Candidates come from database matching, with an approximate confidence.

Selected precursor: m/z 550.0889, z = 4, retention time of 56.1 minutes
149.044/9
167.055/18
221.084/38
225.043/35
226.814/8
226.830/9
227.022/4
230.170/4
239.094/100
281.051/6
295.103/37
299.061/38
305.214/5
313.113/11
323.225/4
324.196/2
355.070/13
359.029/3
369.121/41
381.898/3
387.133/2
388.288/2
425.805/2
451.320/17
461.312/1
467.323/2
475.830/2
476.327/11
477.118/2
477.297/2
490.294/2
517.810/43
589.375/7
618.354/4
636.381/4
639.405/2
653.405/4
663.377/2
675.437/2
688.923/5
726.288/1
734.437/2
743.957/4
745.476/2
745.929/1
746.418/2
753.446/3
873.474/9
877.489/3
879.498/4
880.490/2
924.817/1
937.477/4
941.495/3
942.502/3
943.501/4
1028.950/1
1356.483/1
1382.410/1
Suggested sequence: (tmtpro)-K(tmtpro)LTPEQAEQIK(tmtpro)
Match confidence: 90%
Molecular formula: C80[13C]21H172N18[15N]6O28
Calculated mass: 2196.3300 Da
Explained intensity: 10%
Bond coverage: 7 of 10
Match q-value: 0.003
Measured neutral mass: 2196.326 Da
Interpreted peaks:
149.044/9 unassigned
167.055/18 unassigned
221.084/38 unassigned
225.043/35 unassigned
226.814/8 unassigned
226.830/9 unassigned
227.022/4 unassigned
230.170/4 unassigned
239.094/100 unassigned
281.051/6 unassigned
295.103/37 unassigned
299.061/38 unassigned
305.214/5 intact tag
313.113/11 unassigned
323.225/4 unassigned
324.196/2 unassigned
355.070/13 unassigned
359.029/3 unassigned
369.121/41 unassigned
381.898/3 unassigned
387.133/2 unassigned
388.288/2 unassigned
425.805/2 b2^2+
451.320/17 y1
461.312/1 unassigned
467.323/2 b3-H2O^2+
475.830/2 unassigned
476.327/11 b3^2+
477.118/2 unassigned
477.297/2 unassigned
490.294/2 unassigned
517.810/43 unassigned
589.375/7 b5^2+
618.354/4 unassigned
636.381/4 unassigned
639.405/2 unassigned
653.405/4 b6^2+
663.377/2 unassigned
675.437/2 y3-NH3
688.923/5 b7^2+
726.288/1 unassigned
734.437/2 unassigned
743.957/4 unassigned
745.476/2 unassigned
745.929/1 unassigned
746.418/2 unassigned
753.446/3 b8^2+
873.474/9 unassigned
877.489/3 unassigned
879.498/4 unassigned
880.490/2 unassigned
924.817/1 unassigned
937.477/4 unassigned
941.495/3 unassigned
942.502/3 unassigned
943.501/4 unassigned
1028.950/1 unassigned
1356.483/1 unassigned
1382.410/1 unassigned

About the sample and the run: The protease here was trypsin. Instrument used: Orbitrap Fusion Lumos.